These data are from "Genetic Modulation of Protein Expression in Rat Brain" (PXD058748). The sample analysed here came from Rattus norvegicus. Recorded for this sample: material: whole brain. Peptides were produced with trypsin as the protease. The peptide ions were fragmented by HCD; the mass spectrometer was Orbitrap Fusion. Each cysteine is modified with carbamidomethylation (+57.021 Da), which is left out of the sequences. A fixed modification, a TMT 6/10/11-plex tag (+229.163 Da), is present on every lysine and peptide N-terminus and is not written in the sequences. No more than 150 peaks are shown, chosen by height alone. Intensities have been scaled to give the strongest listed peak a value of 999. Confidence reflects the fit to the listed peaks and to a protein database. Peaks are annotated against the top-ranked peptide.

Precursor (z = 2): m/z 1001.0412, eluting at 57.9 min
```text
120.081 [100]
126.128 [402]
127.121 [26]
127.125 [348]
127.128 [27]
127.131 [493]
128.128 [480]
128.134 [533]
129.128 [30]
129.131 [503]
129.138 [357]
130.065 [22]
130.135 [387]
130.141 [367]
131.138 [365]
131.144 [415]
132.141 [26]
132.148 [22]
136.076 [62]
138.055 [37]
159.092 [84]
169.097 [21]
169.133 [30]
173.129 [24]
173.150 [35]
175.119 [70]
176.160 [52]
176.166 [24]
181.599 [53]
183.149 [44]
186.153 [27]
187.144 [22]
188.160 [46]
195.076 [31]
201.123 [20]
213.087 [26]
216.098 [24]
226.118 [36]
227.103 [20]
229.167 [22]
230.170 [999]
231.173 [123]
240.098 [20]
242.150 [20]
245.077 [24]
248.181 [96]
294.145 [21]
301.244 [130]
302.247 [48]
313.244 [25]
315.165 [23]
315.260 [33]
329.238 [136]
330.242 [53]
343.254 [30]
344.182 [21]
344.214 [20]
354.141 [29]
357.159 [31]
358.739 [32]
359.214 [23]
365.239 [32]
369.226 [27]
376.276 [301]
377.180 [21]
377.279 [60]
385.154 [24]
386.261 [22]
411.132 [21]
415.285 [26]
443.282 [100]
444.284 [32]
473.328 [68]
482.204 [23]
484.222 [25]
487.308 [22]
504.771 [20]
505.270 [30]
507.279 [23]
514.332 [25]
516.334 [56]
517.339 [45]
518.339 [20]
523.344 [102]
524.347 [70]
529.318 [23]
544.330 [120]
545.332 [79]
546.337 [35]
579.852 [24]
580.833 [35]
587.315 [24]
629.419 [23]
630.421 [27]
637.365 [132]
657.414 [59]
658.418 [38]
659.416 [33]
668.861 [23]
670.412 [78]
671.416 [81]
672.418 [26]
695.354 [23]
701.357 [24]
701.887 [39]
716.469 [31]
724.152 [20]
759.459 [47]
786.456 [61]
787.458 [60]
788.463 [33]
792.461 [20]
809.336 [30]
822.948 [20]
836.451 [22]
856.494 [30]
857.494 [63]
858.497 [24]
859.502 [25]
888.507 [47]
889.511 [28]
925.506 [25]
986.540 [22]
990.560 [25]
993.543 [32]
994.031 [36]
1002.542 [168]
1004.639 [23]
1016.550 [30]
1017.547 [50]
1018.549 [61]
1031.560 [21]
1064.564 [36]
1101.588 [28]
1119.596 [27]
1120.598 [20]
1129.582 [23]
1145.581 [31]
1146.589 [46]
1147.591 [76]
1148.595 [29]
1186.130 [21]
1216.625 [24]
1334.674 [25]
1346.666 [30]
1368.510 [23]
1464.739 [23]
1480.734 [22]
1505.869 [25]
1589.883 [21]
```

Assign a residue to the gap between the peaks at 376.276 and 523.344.
The spacing comes out at 147.068. That corresponds to phenylalanine (F), residue mass 147.068.

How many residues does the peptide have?
The peptide is 12 residues long.

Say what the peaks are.
- 120.081: imm. F
- 126.128: reporter
- 127.121: reporter
- 127.125: reporter
- 127.128: reporter
- 127.131: reporter
- 128.128: reporter
- 128.134: reporter
- 129.128: reporter
- 129.131: reporter
- 129.138: reporter
- 130.135: reporter
- 130.141: reporter
- 131.138: reporter
- 131.144: reporter
- 132.141: reporter isotope
- 132.148: reporter isotope
- 159.092: imm. W
- 230.170: intact tag
- 231.173: intact tag isotope
- 301.244: a1
- 302.247: a1 isotope
- 329.238: b1
- 330.242: b1 isotope
- 344.182: int TLE
- 376.276: y1
- 377.279: y1 isotope
- 415.285: a2
- 443.282: b2
- 444.284: b2 isotope
- 516.334: a3
- 523.344: y2
- 524.347: y2 isotope
- 544.330: b3
- 545.332: b3 isotope
- 546.337: b3 2nd isotope
- 629.419: a4
- 657.414: b4
- 658.418: b4 isotope
- 659.416: b4 2nd isotope
- 670.412: y3
- 786.456: b5
- 787.458: b5 isotope
- 788.463: b5 2nd isotope
- 856.494: y4
- 1016.550: b7
- 1145.581: b8

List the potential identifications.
{"VNTLETEEWFFK": "confident, 99%"}

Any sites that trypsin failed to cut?
None were missed.

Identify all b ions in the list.
b1, b2, b3, b4, b5, b7 and b8.